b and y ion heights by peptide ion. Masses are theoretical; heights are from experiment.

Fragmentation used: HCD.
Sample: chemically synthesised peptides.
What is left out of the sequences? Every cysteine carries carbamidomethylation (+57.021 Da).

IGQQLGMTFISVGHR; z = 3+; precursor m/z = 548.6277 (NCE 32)
171.113 6 b2
175.119 9 y1
234.638 2 y4++
278.154 6 y5++
299.171 10 b3
312.178 5 y2
334.696 6 y6++
369.199 31 y3
408.230 5 y7++
427.230 11 b4
458.754 7 y8++
468.268 20 y4
524.274 2 y9++
540.314 5 b5
552.785 14 y10++
555.300 100 y5
597.336 4 b6
609.327 10 y11++
668.384 40 y6
673.356 5 y12++
728.376 8 b7
765.896 11 y14++
815.452 23 y7
829.424 5 b8
916.500 19 y8
976.492 5 b9
1047.540 4 y9
1104.562 19 y10
1217.646 6 y11
1345.704 1 y12

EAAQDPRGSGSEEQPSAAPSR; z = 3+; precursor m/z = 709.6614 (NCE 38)
175.119 9 y1
201.087 12 b2
262.151 2 y2
272.124 2 b3
343.185 13 y7++
359.204 20 y3
430.241 13 y4
501.278 18 y5
588.310 34 y6
685.363 100 y7
806.887 33 y16++
813.421 6 y8
928.430 19 y18++
942.464 3 y9
963.949 2 y19++
1056.470 1 b11
1158.539 1 y11
1185.513 4 b12
1314.556 4 b13
1359.614 2 y14
1442.614 2 b14

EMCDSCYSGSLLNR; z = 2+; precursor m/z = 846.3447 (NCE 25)
175.119 13 y1
261.090 9 b2
289.162 40 y2
402.246 42 y3
421.121 9 b3
515.330 23 y4
536.148 7 b4
578.774 2 y10++
602.362 20 y5
623.180 5 b5
659.383 57 y6
716.303 38 y12++
746.416 100 y7
781.823 5 y13++
783.211 6 b6
909.479 79 y8
946.274 5 b7
1069.510 53 y9
1156.542 53 y10
1177.359 1 b10
1271.568 54 y11
1431.599 29 y12

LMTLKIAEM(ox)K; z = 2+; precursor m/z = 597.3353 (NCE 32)
147.113 33 y1
245.132 67 b2
294.148 44 y2
346.180 58 b3
368.207 11 y6++
423.191 8 y3
424.749 3 y7++
459.264 11 b4
475.273 64 y8++
494.228 36 y4
540.793 47 y9++
587.359 11 b5
607.312 58 y5
700.443 17 b6
735.407 61 y6
771.480 6 b7
848.491 31 y7
900.522 22 b8
949.539 100 y8
1047.558 6 b9
1080.579 11 y9

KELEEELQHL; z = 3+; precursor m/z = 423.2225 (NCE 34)
132.102 11 y1
255.655 7 y4++
258.145 19 b2
269.161 100 y2
371.229 40 b3
397.219 21 y3
500.271 23 b4
510.303 27 y4
629.314 20 b5
639.346 11 y5
758.357 9 b6
768.389 2 y6

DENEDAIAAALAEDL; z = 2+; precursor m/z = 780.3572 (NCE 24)
132.102 48 y1
245.077 25 b2
247.129 89 y2
359.120 18 b3
376.171 31 y3
447.209 66 y4
488.162 11 b4
560.293 65 y5
603.189 14 b5
631.330 63 y6
674.226 65 b6
702.367 37 y7
773.404 93 y8
787.310 67 b7
858.348 42 b8
886.488 15 y9
929.385 59 b9
1000.422 100 b10
1113.506 40 b11
1184.543 24 b12
1313.586 12 b13

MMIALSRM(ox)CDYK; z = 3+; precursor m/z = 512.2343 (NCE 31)
147.113 27 y1
263.088 38 b2
310.176 90 y2
376.172 5 b3
425.203 3 y3
488.205 4 y7++
544.747 15 y8++
580.265 54 y9++
585.234 2 y4
636.807 100 y10++
702.328 47 y11++
732.269 1 y5
888.370 1 y6
975.402 5 y7
1088.486 4 y8
1159.523 6 y9

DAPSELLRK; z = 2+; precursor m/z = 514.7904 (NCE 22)
187.071 5 b2
421.758 100 y7++
457.277 22 y8++
842.509 5 y7

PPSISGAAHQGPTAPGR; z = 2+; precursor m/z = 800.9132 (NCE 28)
175.119 2 y1
195.113 2 b2
282.145 7 b3
329.193 30 y3
395.229 13 b4
400.230 4 y4
482.261 11 b5
560.286 2 y12++
598.331 7 y6
610.320 9 b7
655.352 27 y7
660.344 2 y14++
681.357 12 b8
703.860 37 y15++
752.387 100 y16++
783.411 23 y8
818.416 13 b9
920.470 21 y9
946.474 13 b10
991.507 15 y10
1003.496 3 b11
1062.544 5 y11
1119.565 16 y12
1206.597 24 y13
1272.633 16 b14
1406.714 8 y15
1503.766 3 y16

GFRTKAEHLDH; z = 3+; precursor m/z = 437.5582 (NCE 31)
156.077 100 y1
205.097 2 b2
261.127 26 y4++
271.104 19 y2
295.674 2 b5++
325.648 5 y5++
331.193 10 b6++
361.167 5 y6++
361.198 3 b3
384.188 17 y3
395.714 4 b7++
462.246 4 b4
464.243 26 b8++
520.785 6 b9++
521.247 14 y4
578.299 31 b10++
590.341 13 b5
650.289 4 y5
661.378 5 b6
721.326 5 y6
790.421 6 b7